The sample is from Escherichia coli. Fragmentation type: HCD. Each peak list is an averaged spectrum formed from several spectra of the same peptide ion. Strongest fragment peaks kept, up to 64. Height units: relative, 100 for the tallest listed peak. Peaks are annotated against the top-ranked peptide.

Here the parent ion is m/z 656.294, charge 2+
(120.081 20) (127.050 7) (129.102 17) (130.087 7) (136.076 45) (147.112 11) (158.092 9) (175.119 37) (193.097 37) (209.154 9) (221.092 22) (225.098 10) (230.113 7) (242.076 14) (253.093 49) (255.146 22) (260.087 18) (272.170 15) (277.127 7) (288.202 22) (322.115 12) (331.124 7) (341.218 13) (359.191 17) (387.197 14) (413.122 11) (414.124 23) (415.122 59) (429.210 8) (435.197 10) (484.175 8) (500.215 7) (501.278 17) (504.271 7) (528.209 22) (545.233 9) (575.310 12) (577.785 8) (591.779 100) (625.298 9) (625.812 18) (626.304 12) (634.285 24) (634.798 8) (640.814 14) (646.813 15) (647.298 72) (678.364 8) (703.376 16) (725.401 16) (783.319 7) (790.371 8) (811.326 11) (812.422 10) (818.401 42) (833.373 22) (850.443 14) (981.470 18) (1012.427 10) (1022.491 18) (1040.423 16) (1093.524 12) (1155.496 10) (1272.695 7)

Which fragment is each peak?
175.12 is y1, 504.27 is y4, 575.31 is y5, 703.38 is y6, 818.40 is y7, 981.47 is y8, 260.09 is b3, 331.12 is b4, 158.09 is y1-17, 127.05 is b2-18, 242.08 is b3-18, 647.30 is prec-18^2, 136.08 is imm(Y)

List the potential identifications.
1) GSDAYN[+0.9840]QALSER, 99%

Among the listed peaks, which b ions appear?
b3 and b4.

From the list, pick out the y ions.
y1, y4, y5, y6, y7 and y8.

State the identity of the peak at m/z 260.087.
mz=260.087; ion=b3; description=the first 3 residues (GSD), charge 1+